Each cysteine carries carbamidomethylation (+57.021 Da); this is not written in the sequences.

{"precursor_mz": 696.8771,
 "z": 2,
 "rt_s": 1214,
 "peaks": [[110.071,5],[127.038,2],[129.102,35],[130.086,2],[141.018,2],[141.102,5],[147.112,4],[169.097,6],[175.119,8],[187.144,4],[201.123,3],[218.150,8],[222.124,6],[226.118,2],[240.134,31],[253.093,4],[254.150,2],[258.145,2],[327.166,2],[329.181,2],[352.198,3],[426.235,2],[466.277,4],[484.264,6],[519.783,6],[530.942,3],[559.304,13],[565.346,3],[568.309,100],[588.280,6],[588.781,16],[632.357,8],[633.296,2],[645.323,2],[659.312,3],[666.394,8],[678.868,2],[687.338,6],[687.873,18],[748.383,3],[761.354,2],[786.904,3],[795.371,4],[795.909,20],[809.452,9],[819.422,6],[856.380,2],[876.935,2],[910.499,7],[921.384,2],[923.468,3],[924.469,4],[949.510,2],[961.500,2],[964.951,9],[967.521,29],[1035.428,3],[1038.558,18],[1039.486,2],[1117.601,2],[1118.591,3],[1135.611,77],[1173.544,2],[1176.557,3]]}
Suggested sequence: EKPAGTE(+14.02)TVYKR, highly likely, 90%
Theoretical neutral mass: 1391.7409 Da | Mass error: -0.9 ppm | Share of listed intensity explained: 67% | Bond coverage: 10 of 11 | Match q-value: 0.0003
Peak annotations: 568.309 is y10²⁺, 1135.611 is y10, 240.134 is b2-H2O, 967.521 is y8, 687.873 is precursor-H2O²⁺, 1038.558 is y9, 559.304 is y10-H2O²⁺, 809.452 is y6, 632.357 is y11²⁺, 175.119 is y1, 666.394 is y5, 910.499 is y7, 519.783 is y9²⁺, 169.097 is internal PA, 484.264 is y8²⁺, 141.102 is internal PA-CO, 466.277 is y3, 1118.591 is y10-NH3, 565.346 is y4, 201.123 is internal TV, 1117.601 is y10-H2O, 226.118 is internal PAG, 327.166 is internal PAGT, 258.145 is b2, 426.235 is b4, 949.510 is y8-H2O

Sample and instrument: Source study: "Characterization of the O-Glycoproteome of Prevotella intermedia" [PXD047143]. Organism(s): Prevotella intermedia ATCC 25611 = DSM 20706. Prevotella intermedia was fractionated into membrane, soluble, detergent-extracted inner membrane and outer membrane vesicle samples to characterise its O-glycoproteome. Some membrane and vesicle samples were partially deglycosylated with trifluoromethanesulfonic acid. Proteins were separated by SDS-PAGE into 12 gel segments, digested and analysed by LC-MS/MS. Experimental condition: strain: ATCC 25611. Digestion enzyme: trypsin. The instrument was Orbitrap Fusion Lumos.